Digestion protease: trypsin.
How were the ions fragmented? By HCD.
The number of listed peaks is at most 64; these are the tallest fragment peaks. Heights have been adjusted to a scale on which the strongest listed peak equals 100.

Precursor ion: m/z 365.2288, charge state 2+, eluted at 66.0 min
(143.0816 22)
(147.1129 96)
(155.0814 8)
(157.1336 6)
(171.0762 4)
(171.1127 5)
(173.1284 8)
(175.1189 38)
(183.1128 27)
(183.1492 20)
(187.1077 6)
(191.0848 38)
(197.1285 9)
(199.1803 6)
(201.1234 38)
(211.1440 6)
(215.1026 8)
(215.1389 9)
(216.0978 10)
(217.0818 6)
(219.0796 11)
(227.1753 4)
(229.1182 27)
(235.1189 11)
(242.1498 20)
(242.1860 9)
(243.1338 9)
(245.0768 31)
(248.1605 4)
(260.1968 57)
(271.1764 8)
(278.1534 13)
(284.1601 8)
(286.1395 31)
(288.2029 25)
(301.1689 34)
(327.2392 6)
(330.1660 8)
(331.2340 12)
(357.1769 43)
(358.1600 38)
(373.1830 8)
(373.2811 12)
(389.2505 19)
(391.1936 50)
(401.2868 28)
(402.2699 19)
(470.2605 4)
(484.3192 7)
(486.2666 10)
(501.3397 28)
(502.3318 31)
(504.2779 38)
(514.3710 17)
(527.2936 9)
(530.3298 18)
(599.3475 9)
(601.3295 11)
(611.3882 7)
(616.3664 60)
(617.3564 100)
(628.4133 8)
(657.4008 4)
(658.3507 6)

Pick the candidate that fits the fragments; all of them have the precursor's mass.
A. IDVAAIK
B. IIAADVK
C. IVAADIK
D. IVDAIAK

A, namely IDVAAIK. Compare the matched b and y ions: 8 for A, 3 for B, 4 for C and 4 for D.

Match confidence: 98%
Fragment ions: {"y1": 147.1129, "a2": 201.1234, "b2": 229.1182, "internal VAA": 242.1498, "y2-H2O": 242.1860, "y2": 260.1968, "internal DVA": 286.1395, "y3": 331.2340, "internal DVAA": 357.1769, "y4": 402.2699, "b5": 470.2605, "y5": 501.3397, "y6": 616.3664}